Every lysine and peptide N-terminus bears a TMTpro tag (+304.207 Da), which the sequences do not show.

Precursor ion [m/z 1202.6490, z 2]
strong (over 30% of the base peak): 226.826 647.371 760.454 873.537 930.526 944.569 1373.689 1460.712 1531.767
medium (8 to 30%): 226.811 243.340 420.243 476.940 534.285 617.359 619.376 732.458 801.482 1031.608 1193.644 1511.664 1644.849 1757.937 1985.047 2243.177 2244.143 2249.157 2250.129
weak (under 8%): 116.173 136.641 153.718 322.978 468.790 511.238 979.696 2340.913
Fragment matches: 617.36: y5; 801.48: y7; 930.53: y8; 1373.69: y13; 1460.71: y14; 1531.77: y15; 1644.85: y16; 1757.94: y17; 1985.05: y19; 420.24: b1; 534.29: b2; 647.37: b3; 760.45: b4; 873.54: b5; 944.57: b6; 1031.61: b7; 619.38: a3; 732.46: a4; 1193.64: prec-18^2
Possible peptides:
* DNLLLASPGSSDEALSEILR, very strong
Modifications: only the fixed ones; Chemical formula: C97[13C]7H175N25[15N]2O37; Mass error: +0.7 ppm; Bond coverage: 10 of 19; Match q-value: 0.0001; Order taken from the database: P8-D12, A14-L15, S16-R20

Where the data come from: The protease here was trypsin. Analysis was carried out on Orbitrap Fusion Lumos.